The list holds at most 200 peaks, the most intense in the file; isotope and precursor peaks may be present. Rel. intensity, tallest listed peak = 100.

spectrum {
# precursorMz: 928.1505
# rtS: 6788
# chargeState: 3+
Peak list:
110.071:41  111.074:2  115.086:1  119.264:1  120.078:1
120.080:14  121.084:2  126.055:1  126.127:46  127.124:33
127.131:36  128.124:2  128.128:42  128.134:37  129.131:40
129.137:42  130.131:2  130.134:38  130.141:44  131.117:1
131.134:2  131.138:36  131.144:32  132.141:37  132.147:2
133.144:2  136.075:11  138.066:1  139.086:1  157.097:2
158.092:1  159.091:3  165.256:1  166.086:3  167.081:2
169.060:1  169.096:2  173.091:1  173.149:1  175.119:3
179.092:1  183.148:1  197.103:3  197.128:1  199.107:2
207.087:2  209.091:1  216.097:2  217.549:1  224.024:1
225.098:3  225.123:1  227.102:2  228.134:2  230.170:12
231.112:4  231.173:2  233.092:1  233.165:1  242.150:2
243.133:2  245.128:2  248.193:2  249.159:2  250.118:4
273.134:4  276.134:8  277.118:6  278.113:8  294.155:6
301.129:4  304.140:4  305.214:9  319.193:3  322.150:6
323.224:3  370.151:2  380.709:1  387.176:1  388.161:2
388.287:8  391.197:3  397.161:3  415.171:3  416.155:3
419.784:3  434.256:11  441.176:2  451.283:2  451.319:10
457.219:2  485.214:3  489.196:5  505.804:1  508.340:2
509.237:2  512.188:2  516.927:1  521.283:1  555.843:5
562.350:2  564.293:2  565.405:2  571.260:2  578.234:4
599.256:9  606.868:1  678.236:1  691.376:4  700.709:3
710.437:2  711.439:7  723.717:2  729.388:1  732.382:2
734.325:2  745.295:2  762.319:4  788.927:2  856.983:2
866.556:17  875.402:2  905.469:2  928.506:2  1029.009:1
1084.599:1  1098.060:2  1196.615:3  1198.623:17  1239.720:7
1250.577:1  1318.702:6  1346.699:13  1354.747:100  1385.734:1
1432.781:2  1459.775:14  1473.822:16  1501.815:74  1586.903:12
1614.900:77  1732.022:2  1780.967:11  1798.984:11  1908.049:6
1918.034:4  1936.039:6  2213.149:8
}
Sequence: [TMTpro]-EK[TMTpro]PFEDFLPSHYNYLQF
Reliability: secure, 99%
Elemental formula: C121[13C]14H190N24[15N]4O35
Theoretical neutral mass: 2781.4299 Da
Precursor mass error: -0.1 ppm
Explained intensity: 82%
Bond coverage: 11 of 16
Measured neutral mass: 2781.430 Da
Peptide ends: one end was not made by the enzyme
Fragment assignments: 1354.747 = b6 | 1614.900 = b8 | 1501.815 = b7 | 126.127 = tag reporter | 130.141 = tag reporter | 129.137 = tag reporter | 128.128 = tag reporter | 110.071 = immonium H | 129.131 = tag reporter | 130.134 = tag reporter | 128.134 = tag reporter | 132.141 = tag reporter | 127.131 = tag reporter | 131.138 = tag reporter | 127.124 = tag reporter | 131.144 = tag reporter | 866.556 = b2 | 1473.822 = a7 | 120.080 = immonium F | 1586.903 = a8 | 1780.967 = b10-18 | 434.256 = b1 | 1798.984 = b10 | 136.075 = immonium Y | 305.214 = whole tag | 599.256 = PSHYN internal | 278.113 = YN internal | 276.134 = y2-18 | 2213.149 = b13 | 1239.720 = b5 | 1936.039 = b11 | 1908.049 = a11 | 277.118 = y2-17 | 322.150 = PSH internal | 555.843 = b4^2+ | 489.196 = PFED internal | 250.118 = YN-28 internal | 304.140 = PSH-18 internal | 578.234 = HYNY internal | 273.134 = HY-28 internal | 301.129 = HY internal | 1918.034 = b11-18 | 762.319 = PSHYNY internal | 415.171 = HYN internal | 166.086 = y1 | 391.197 = NYL internal | 485.214 = PSHY internal | 225.098 = SH internal | 197.103 = SH-28 internal | 207.087 = SH-18 internal | 441.176 = YNY internal | 128.124 = tag reporter | 133.144 = tag reporter | 388.161 = SHY internal | 131.134 = tag reporter | 111.074 = immonium H 13C | 245.128 = PF internal | 242.150 = LQ internal | 121.084 = immonium F 13C | 132.147 = tag reporter | 130.131 = tag reporter | 370.151 = SHY-18 internal

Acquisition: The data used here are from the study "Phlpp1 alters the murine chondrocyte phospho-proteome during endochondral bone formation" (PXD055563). Taxonomy: Mus musculus. Sample details: material: chondrocytes; extract: total protein (unenriched); fraction: 09. Proteins were digested with trypsin. The measurements were made on Orbitrap Fusion Lumos.